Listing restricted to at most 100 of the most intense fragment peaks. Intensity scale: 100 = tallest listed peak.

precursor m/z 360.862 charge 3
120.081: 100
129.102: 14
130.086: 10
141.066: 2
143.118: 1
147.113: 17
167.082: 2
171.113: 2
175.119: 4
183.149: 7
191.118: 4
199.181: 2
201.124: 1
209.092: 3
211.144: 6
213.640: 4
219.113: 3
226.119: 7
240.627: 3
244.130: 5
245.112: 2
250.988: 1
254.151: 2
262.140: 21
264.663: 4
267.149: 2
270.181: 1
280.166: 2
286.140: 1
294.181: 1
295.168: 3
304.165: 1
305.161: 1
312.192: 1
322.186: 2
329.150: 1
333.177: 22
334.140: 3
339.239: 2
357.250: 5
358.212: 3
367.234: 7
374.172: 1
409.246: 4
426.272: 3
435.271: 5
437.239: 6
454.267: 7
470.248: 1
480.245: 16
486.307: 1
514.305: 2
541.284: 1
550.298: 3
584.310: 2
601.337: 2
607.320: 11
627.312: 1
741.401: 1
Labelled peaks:
  147.113 y_1 +K
  262.140 y_2 +D
  333.177 y_3 +A
  480.245 y_4 +F
  240.627 y_4(2+)
  627.312 y_5 +F
  244.130 b_2 +N(deam)K
  454.267 b_4 +PL
  601.337 b_5 +F
  129.102 y_1-18
  130.086 y_1-17
  245.112 y_2-17
  226.119 b_2-18
  437.239 b_4-17
  584.310 b_5-17
  426.272 a_4
  183.149 internal PL-28
  191.118 internal FA-28
  211.144 internal PL
  219.113 internal FA
  334.140 internal FAD
  339.239 internal KPL
  358.212 internal PLF
  486.307 internal KPLF
  120.081 Imm-F
Ranking:
- N(deam)KPLFFADK, likely, 75%

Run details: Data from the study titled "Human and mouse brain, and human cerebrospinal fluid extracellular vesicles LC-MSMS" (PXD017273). The study's record names Homo sapiens and Mus musculus. Conditions of this sample: material: cerebrospinal fluid extracellular vesicles; extract: phosphatidylserine affinity capture (MagCapture), in-gel digestion. Enzyme: trypsin. Fragment spectra were generated by HCD and measured on Q Exactive HF.